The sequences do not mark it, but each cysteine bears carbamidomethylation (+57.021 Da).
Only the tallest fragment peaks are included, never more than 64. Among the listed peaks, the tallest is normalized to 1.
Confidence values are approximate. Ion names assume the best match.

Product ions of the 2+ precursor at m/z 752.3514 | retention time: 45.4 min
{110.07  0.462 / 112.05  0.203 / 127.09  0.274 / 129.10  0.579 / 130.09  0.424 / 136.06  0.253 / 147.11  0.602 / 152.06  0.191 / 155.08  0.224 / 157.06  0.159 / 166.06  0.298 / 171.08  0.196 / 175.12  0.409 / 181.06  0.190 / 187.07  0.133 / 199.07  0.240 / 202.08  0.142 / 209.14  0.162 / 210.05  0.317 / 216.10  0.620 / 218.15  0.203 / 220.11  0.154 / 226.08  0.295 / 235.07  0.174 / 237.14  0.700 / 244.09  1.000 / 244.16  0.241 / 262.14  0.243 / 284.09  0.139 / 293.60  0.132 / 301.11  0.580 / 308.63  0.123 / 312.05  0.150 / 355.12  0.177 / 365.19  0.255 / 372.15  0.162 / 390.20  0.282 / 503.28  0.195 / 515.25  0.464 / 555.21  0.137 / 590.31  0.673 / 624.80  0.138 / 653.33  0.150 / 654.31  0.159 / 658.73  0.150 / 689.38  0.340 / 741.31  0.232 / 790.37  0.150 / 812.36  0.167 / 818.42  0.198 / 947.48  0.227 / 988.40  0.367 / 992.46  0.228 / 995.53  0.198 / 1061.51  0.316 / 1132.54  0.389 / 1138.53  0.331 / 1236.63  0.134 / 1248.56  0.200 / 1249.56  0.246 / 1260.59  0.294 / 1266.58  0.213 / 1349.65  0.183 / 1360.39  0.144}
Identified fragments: 129.10: y1-H2O, 130.09: y1-NH3, 147.11: y1, 187.07: internal EG, 216.10: a2, 226.08: b2-H2O, 244.09: b2, 262.14: y2, 284.09: b3-NH3, 301.11: b3, 355.12: b4-NH3, 372.15: b4, 390.20: y3, 503.28: y4, 590.31: y5, 689.38: y6, 818.42: y7, 947.48: y8, 1061.51: y9, 1132.54: y10, 1260.59: y12
Top candidate: NEGAANEEVSLQDK (confident, 99%)
Formula: C60H98N18O27
Bonds covered: 12 of 13
From protein: DNA replication licensing factor MCM7 (mcm-7, O16297)
Position in protein: 122-135
Taxon: Caenorhabditis elegans
Measured neutral mass: 1502.688 Da
Order taken from the database: N1-E2

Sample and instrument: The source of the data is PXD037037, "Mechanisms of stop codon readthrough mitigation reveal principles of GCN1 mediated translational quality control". Species in the dataset: Caenorhabditis elegans and Homo sapiens. Digest: trypsin. Acquired on Q Exactive HF with HCD.